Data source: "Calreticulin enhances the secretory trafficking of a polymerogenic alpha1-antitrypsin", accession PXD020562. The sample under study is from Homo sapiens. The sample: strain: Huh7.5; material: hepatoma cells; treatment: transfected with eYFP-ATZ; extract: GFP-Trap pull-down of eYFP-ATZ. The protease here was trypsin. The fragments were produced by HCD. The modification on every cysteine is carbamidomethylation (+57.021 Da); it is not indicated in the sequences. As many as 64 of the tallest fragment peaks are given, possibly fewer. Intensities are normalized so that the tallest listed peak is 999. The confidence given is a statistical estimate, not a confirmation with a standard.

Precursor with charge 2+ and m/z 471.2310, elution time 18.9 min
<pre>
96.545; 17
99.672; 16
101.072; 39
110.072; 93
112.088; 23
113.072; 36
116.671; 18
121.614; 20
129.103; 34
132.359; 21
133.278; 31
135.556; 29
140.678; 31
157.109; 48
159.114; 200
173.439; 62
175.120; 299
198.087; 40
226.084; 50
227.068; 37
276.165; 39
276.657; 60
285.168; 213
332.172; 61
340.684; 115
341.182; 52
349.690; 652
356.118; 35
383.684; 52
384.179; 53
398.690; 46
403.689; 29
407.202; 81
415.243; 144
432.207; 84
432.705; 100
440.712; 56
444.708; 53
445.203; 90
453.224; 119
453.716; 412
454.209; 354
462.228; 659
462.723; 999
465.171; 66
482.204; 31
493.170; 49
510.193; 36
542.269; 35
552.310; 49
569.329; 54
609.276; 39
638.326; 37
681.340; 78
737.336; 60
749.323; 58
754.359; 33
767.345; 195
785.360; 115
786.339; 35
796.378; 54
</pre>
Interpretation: none found
Neutral mass: 940.447 Da